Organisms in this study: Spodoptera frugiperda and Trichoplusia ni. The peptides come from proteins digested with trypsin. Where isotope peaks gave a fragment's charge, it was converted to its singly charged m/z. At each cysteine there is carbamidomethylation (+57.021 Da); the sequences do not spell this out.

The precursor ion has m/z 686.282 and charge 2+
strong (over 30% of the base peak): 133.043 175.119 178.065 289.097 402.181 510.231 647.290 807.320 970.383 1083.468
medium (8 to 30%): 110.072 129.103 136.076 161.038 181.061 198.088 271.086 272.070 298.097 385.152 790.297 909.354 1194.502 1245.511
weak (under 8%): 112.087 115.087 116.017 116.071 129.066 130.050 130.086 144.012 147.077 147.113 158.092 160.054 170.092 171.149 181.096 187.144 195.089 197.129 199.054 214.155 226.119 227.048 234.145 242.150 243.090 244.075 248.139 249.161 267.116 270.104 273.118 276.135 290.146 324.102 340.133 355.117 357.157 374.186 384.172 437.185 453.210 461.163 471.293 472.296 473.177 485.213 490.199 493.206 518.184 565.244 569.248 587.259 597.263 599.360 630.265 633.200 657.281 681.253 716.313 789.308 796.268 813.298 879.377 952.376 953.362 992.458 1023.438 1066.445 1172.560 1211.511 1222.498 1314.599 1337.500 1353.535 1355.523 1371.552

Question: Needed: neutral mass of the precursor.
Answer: The value is 1370.549 Da, the product of (m/z − 1.00728) and 2.

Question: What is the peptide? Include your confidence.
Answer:
1. CQLYCHGYDR 0.99

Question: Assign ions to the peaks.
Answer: y1+ +R 175.119, y2+ +D 290.146, y3+ +Y 453.210, y4+ +G 510.231, y5+ +H 647.290, y6+ +C 807.320, y7+ +Y 970.383, y8+ +L 1083.468, b2+ +CQ 289.097, b3+ +L 402.181, b4+ +Y 565.244, y1-NH3+ 158.092, y2-NH3+ 273.118, y4-NH3+ 493.206, y5-NH3+ 630.265, y6-H2O+ 789.308, y6-NH3+ 790.297, y7-H2O+ 952.376, y7-NH3+ 953.362, y8-NH3+ 1066.445, y9-NH3+ 1194.502, y9-H2O++ 597.263, b2-H2O+ 271.086, b2-NH3+ 272.070, b3-H2O+ 384.172, b3-NH3+ 385.152, a1+ 133.043, a3+ 374.186, prec+ 1371.552, internal HG 195.089, internal QL-CO 214.155, internal QL 242.150, internal CH-CO 270.104, internal CH 298.097, internal YC 324.102, internal CHG 355.117, internal LYC 437.185, internal YCH 461.163, internal HGYD 473.177, internal YCHG 518.184, immonium H 110.072, immonium R-NH3 112.087, immonium Y 136.076

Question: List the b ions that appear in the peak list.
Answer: b2, b3 and b4.

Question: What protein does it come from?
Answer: NFX1-type zinc finger-containing protein 1 isoform X1 (LOC118268862, A0A9R0EJV6, Spodoptera frugiperda), residues 1253 to 1262 (other genes whose proteins hold it: 2).

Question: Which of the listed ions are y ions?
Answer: y1, y2, y3, y4, y5, y6, y7 and y8.

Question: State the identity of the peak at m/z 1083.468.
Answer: The identity of the m/z 1083.468 peak is y8+: the last 8 residues (LYCHGYDR), charge 1+.